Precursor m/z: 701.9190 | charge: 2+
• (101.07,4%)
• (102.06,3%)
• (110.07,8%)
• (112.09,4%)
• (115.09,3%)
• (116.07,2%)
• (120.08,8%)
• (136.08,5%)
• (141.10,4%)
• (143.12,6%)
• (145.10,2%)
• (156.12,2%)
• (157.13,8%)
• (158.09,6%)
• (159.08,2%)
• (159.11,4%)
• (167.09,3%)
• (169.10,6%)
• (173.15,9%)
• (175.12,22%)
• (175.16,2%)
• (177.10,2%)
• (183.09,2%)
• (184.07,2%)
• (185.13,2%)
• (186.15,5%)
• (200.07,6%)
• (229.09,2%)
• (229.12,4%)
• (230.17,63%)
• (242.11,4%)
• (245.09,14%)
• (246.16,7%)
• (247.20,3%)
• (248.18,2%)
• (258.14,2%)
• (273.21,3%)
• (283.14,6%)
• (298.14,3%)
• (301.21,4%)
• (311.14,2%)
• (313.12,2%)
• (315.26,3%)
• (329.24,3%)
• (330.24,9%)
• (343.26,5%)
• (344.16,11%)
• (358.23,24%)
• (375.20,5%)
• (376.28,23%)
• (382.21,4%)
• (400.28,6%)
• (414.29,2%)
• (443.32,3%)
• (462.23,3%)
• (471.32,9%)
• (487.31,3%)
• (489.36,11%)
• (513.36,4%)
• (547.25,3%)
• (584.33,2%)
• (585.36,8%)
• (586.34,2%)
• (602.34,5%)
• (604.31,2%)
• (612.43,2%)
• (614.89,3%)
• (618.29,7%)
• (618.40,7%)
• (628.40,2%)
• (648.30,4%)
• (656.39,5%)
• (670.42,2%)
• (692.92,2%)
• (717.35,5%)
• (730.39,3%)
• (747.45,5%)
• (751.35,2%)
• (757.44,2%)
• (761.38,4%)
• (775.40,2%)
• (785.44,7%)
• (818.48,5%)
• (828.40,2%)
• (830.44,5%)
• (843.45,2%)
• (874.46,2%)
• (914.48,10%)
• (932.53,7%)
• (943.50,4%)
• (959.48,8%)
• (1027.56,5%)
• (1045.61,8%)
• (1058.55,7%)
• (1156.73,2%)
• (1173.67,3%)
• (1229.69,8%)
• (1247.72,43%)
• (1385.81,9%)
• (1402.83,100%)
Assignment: (tmt)-QLNAEELK(tmt)
Match confidence: 0.99
Could also be: nothing close
Mods: a TMT 6/10/11-plex tag on the N-terminus and a TMT 6/10/11-plex tag on K8; Formula: C56[13C]8H109N13[15N]2O19; Monoisotopic mass: 1401.8233 Da; Precursor mass error: +0.1 ppm; Share of listed intensity explained: 46%; Bonds covered: 7 of 7; From protein: Aminotransferase class I/II-fold pyridoxal phosphate-dependent enzyme (metY2, Q0JZ13); Precursor neutral mass: 1401.823 Da
Assigned peaks:
376.28  y1
489.36  y2
618.40  y3
747.45  y4
818.48  y5
932.53  y6
1045.61  y7
358.23  b1
471.32  b2
585.36  b3
656.39  b4
785.44  b5
914.48  b6
1027.56  b7
330.24  a1
443.32  a2
628.40  a4
757.44  a5
692.92  parent-H2O++
1402.83  parent
101.07  imm(Q)
102.06  imm(E)
230.17  intact tag

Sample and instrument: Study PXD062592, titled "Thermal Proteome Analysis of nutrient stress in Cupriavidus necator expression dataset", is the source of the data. Sampled organism(s): Cupriavidus necator H16. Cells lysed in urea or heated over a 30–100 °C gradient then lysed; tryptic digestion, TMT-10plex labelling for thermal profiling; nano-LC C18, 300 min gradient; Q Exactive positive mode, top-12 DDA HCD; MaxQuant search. The sample: strain: H16; material: cells. Proteolysis was carried out with trypsin. The spectra were recorded on Q Exactive. Charge deconvolution was applied to those fragments whose charge was readable.